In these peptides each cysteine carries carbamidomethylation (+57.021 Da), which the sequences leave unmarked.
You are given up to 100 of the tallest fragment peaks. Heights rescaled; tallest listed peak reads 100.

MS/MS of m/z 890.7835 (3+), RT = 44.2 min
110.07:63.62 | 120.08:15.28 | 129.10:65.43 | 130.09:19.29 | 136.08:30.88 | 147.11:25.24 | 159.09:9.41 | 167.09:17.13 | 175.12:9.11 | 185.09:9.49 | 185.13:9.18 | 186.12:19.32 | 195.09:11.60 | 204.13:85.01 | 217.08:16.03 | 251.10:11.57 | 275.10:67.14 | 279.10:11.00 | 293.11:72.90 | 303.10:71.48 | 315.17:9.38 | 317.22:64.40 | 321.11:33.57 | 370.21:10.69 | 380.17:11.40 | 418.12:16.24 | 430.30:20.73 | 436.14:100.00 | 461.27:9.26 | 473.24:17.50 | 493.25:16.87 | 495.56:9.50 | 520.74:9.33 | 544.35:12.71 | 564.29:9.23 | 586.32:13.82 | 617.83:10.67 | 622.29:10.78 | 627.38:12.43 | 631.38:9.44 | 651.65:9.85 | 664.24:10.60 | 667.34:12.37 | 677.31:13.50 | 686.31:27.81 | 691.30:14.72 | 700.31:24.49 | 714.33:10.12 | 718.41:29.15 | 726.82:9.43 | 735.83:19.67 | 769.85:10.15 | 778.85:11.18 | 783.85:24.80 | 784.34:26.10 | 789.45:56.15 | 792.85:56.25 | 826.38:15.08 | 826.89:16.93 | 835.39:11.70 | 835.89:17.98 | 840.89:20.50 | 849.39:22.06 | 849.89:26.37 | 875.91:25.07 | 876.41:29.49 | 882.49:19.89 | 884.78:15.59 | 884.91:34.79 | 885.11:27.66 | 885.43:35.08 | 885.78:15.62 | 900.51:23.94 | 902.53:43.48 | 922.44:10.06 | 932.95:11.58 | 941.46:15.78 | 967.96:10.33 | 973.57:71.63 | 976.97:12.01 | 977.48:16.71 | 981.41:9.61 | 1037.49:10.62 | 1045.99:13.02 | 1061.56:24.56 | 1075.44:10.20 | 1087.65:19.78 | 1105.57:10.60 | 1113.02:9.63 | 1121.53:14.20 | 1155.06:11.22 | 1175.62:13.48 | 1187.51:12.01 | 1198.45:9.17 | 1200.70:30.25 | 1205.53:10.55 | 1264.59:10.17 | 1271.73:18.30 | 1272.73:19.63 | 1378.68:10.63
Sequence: [+42.0106]-DYDLDKDGQIGHANIAIASSNILGK
Match confidence: 65%
Runners-up: something else (prob. 35%)
Labelled peaks: 147.11 (y1), 204.13 (y2), 317.22 (y3), 430.30 (y4), 544.35 (y5), 631.38 (y6), 718.41 (y7), 789.45 (y8), 902.53 (y9), 973.57 (y10), 1200.70 (y12), 1271.73 (y13), 882.49 (y18 2+), 1061.56 (y21 2+), 1175.62 (y23 2+), 321.11 (b2), 436.14 (b3), 664.24 (b5), 1205.53 (b10), 700.31 (b12 2+), 735.83 (b13 2+), 792.85 (b14 2+), 849.39 (b15 2+), 884.91 (b16 2+), 976.97 (b18 2+), 129.10 (y1-H2O), 130.09 (y1-NH3), 186.12 (y2-H2O), 303.10 (b2-H2O), 418.12 (b3-H2O), 691.30 (b12-H2O 2+), 726.82 (b13-H2O 2+), 783.85 (b14-H2O 2+), 784.34 (b14-NH3 2+), 840.89 (b15-NH3 2+), 875.91 (b16-H2O 2+), 932.95 (b17-NH3 2+), 967.96 (b18-H2O 2+), 293.11 (a2), 884.78 (prec-H2O 3+), 885.11 (prec-NH3 3+), 167.09 (GH-CO internal), 185.13 (IA internal), 195.09 (GH internal), 251.10 (YD-CO internal), 279.10 (YD internal), 315.17 (SNI internal), 370.21 (ANIA internal), 380.17 (GHAN internal), 110.07 (immonium H), 136.08 (immonium Y), 849.89 (b15 2+ isotope), 876.41 (b16-H2O 2+ isotope), 977.48 (b18 2+ isotope), 1272.73 (y13 isotope)

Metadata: In terms of species, the sample is from Prevotella intermedia ATCC 25611 = DSM 20706. Recorded for this sample: strain: ATCC 25611. The peptides result from digestion with trypsin. Spectrometer: Orbitrap Fusion Lumos.